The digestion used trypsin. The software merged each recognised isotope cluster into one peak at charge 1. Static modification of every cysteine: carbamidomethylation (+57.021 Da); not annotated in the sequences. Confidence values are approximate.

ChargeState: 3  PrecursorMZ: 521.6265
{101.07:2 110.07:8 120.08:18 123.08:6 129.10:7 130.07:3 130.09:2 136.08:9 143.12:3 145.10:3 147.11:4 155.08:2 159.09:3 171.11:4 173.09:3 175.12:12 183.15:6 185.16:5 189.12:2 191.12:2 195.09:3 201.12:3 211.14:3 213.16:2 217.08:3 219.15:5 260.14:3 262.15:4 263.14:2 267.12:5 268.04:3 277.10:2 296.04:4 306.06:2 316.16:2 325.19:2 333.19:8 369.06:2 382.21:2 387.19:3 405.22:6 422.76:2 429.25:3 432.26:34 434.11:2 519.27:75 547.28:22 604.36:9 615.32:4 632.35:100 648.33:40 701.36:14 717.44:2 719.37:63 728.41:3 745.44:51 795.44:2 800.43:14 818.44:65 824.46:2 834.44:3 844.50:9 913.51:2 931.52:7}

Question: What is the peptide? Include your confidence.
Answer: HGPINILVATDVASR
Confidence in the match: 99%

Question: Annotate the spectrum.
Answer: b6 632.35; b5 519.27; y8 818.44; y7 719.37; b7 745.44; y6 648.33; y4 432.26; y5 547.28; y8-H2O 800.43; y7-H2O 701.36; y1 175.12; a6 604.36; b8 844.50; imm(H) 110.07; y3 333.19; y9 931.52; b4 405.22; internal PI-CO 183.15; internal LV-CO 185.16; b6-NH3 615.32; y2 262.15; internal VA 171.11; b7-NH3 728.41; internal VA-CO 143.12; internal AT-CO 145.10; internal AT 173.09; internal PI 211.14; internal TD 217.08; b5 2+ 260.14; b2 195.09; internal VATD 387.19; y9-H2O 913.51; internal LV 213.16; internal GPIN 382.21; a7 717.44; y3-NH3 316.16; b8 2+ 422.76; internal GP 155.08; internal PIN 325.19

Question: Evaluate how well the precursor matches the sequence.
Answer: Calc. m/z 521.6265, error 0.0 ppm.

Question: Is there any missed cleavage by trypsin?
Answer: None were missed.